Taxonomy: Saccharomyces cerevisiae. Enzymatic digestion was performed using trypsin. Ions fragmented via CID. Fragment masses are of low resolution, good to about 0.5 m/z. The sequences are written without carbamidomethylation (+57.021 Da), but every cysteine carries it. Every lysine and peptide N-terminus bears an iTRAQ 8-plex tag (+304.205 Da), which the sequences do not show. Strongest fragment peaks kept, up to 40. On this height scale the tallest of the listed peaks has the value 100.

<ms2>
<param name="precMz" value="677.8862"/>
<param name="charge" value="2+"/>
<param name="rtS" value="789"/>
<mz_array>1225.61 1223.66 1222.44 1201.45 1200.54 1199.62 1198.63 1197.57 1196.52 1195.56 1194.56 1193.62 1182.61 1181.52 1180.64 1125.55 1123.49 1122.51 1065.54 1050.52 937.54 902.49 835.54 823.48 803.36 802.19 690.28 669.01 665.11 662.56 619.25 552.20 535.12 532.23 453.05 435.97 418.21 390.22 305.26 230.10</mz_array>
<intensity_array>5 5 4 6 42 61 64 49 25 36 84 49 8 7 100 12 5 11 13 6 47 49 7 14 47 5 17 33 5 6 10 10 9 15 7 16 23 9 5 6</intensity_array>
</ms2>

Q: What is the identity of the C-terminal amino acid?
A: R = arginine.

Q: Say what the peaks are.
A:
453.05 → y3 +YDR
552.20 → y4 +V
823.48 → y7 +SAI
937.54 → y8 +N
418.21 → b1 +L
532.23 → b2 +N
619.25 → b3 +S
690.28 → b4 +A
803.36 → b5 +I
902.49 → b6 +V
1065.54 → b7 +Y
1180.64 → b8 +D
535.12 → y4-NH3
390.22 → a1
669.01 → precursor-H2O²⁺
1181.52 → b8 iso1

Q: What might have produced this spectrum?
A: {"LNSAIVYDR": "confident, 99%"}

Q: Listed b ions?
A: b1, b2, b3, b4, b5, b6, b7 and b8.